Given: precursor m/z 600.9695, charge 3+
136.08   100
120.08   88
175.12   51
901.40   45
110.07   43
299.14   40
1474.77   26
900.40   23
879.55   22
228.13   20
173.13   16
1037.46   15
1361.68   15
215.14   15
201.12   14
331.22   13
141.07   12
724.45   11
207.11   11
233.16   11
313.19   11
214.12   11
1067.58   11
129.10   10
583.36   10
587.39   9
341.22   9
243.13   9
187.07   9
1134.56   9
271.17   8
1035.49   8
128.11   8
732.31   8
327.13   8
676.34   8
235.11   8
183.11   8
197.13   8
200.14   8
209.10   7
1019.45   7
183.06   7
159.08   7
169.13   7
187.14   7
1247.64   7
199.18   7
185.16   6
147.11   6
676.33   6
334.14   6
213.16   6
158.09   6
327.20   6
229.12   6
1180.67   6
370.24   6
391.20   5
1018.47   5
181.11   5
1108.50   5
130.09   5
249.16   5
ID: YYLNLVLMDTEDRR, 99%
Mods: none | Elemental formula: C79H125N21O25S | Calculated mass: 1799.8876 Da | Error: -0.5 ppm | Intensity explained: 35% | Residues whose order the peaks leave open: L7-D9, T10-D12
Peak assignments: 136.08: immonium Y, 158.09: y1-NH3, 175.12: y1, 299.14: a2, 327.13: b2, 327.20: internal NLV, 331.22: y2, 341.22: internal LNL, 391.20: internal YLN, 676.34: y5, 1018.47: y8-NH3, 1035.49: y8, 1134.56: y9, 1247.64: y10, 1361.68: y11, 1474.77: y12

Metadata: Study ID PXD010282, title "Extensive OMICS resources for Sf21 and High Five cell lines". Species in the dataset: Spodoptera frugiperda and Trichoplusia ni. The sample: strain: Sf21; material: cells; extract: tryptic peptides, high pH reversed-phase prefractionated; method: MaxQuant Andromeda peak list, HCD FTMS. Proteins were subjected to digestion with trypsin. Note that fragments of known charge are reported as if singly charged.